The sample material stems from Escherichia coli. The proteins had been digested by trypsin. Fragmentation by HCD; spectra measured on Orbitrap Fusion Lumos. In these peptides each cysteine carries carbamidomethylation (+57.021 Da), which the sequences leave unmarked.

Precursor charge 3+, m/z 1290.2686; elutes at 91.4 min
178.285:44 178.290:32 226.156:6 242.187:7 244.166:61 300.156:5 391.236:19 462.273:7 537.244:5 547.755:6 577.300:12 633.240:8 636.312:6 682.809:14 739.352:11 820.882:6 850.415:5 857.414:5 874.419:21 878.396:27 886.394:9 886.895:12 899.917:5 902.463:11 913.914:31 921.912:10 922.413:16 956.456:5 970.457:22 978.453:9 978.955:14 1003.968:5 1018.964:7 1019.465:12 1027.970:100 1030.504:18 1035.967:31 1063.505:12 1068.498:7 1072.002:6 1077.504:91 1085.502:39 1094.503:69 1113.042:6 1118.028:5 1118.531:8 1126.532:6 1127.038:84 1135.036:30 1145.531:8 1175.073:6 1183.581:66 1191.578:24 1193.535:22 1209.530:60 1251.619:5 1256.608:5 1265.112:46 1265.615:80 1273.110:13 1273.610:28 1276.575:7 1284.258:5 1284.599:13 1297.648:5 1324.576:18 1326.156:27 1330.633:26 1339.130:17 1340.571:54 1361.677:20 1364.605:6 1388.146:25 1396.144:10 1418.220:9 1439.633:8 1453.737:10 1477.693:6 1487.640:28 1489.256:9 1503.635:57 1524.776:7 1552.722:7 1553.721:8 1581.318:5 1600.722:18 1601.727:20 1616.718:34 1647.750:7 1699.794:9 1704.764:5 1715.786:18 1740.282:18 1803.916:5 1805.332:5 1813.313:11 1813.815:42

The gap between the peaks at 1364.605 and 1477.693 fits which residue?
The step is 113.088; leucine or isoleucine (L/I) has residue mass 113.084 and matches it.

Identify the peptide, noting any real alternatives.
{"LNGDHVTHPDFMLYDALDVVLYMDPM[Oxidation]CLDAFPK": "very likely, 95%"}

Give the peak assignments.
1027.970 is b18^2 | 1077.504 is b19^2 | 1127.038 is b20^2 | 1265.615 is b22^2 13C | 1094.503 is y9 | 1183.581 is b21^2 | 244.166 is y2 | 1209.530 is y10 | 1503.635 is y12 | 1340.571 is y11 | 1265.112 is b22^2 | 1813.815 is b31^2 13C | 1616.718 is y13 | 913.914 is b16^2 | 878.396 is b15^2 | 1330.633 is b23^2 | 1388.146 is b24^2 | 970.457 is b17^2 | 874.419 is b8 | 391.236 is y3 | 1715.786 is y14 | 1030.504 is y9-CH4SO | 682.809 is b12^2 | 1284.599 is precursor-NH3^3 | 1019.465 is b18-NH3^2 | 577.300 is y5 | 739.352 is b13^2 | 1813.313 is b31^2 | 1439.633 is y12-CH4SO | 1145.531 is y10-CH4SO | 1553.721 is y13-CH4SO 13C | 1118.531 is b20-NH3^2 | 633.240 is internal-PM[Oxidation]CLD | 1018.964 is b18-H2O^2 | 462.273 is y4 | 1552.722 is y13-CH4SO | 1276.575 is y11-CH4SO | 1364.605 is b12 | 1477.693 is b13 | 820.882 is b14^2 | 636.312 is b6 | 547.755 is y9^2 | 226.156 is y2-H2O | 1175.073 is b21-NH3^2 | 850.415 is y7 | 537.244 is b5 | 1284.258 is precursor-H2O^3 | 1256.608 is b22-NH3^2 | 1118.028 is b20-H2O^2 | 300.156 is internal-DAL

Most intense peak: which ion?
The peak at m/z 1027.970 is b18^2: the first 18 residues (LNGDHVTHPDFMLYDALD), charge 2+.

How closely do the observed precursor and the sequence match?
The expected m/z is 1290.2625, making the error +4.7 ppm.